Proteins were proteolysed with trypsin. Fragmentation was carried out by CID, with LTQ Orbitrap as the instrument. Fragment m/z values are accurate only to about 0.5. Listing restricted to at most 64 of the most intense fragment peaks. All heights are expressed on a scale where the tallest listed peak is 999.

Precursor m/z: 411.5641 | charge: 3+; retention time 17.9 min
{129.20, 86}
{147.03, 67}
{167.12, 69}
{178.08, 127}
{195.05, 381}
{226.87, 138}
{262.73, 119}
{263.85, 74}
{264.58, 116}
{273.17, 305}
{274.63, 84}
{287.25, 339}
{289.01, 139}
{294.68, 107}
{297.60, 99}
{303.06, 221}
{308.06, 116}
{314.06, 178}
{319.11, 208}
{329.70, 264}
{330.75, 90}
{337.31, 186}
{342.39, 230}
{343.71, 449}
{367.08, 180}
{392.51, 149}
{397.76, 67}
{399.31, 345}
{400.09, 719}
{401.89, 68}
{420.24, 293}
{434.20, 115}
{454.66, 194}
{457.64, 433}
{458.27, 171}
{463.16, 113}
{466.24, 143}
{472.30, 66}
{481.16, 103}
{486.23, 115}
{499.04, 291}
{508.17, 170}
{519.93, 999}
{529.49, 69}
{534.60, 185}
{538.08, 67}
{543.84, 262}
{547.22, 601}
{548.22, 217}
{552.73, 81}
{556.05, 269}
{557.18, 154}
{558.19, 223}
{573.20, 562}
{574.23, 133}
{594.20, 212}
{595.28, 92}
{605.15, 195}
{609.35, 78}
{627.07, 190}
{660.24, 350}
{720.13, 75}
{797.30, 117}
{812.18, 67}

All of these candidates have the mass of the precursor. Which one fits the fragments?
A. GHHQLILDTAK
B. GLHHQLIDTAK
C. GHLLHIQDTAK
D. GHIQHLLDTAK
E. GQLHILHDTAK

D fits best. Ion matches (b and y): 16 for A, 16 for B, 13 for C, 20 for D and 10 for E.

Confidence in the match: 99%
Annotation: 147.03 (y1); 167.12 (a2); 195.05 (b2); 274.63 (y5(2+)); 287.25 (b5(2+)); 308.06 (b3); 319.11 (y3); 343.71 (b6(2+)); 399.31 (y7(2+)); 400.09 (b7(2+)); 434.20 (y4); 457.64 (b8(2+)); 463.16 (y8(2+)); 508.17 (b9(2+)); 519.93 (y9(2+)); 543.84 (b10(2+)); 547.22 (y5); 548.22 (y5 iso1); 573.20 (b5); 574.23 (b5 iso1); 660.24 (y6); 797.30 (y7)